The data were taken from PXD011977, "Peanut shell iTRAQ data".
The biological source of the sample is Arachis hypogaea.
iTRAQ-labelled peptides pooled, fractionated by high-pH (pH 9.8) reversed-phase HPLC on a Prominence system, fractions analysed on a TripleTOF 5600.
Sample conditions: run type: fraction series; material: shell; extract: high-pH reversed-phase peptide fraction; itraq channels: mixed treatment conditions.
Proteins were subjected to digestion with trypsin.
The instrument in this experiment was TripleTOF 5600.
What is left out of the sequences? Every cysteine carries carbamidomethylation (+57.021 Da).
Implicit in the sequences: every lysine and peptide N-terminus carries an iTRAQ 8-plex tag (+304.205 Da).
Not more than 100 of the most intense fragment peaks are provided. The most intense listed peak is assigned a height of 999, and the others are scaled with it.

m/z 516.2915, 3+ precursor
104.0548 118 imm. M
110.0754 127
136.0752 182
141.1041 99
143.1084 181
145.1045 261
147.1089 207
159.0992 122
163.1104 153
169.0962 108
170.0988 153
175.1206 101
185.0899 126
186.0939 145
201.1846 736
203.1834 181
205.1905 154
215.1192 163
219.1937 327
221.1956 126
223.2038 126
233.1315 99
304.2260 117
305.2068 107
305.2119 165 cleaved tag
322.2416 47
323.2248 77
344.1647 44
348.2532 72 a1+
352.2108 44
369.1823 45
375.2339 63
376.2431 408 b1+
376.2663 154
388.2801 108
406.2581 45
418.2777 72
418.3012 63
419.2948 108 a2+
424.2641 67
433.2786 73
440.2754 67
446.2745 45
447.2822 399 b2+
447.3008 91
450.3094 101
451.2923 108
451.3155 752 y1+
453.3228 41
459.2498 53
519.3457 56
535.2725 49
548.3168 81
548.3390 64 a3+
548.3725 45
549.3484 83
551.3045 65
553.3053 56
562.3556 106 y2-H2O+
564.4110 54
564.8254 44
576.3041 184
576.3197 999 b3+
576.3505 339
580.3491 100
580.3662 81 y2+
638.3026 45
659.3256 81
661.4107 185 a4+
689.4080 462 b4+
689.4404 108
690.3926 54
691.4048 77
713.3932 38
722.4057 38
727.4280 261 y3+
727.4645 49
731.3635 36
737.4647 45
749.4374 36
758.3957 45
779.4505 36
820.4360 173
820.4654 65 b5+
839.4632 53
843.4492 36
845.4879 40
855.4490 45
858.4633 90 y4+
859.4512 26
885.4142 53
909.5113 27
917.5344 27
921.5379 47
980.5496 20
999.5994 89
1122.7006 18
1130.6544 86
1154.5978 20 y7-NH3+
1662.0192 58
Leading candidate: AAELMFEK
Chance of being right: 0.99
Modified residues: only the fixed ones | Molecular formula: C56[13C]14H115N15[15N]2O19S | Calculated monoisotopic mass: 1545.8686 Da | Cleavages seen: 7 of 7 | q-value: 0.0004 | Measured neutral mass: 1545.853 Da | Stretches of unproven order: none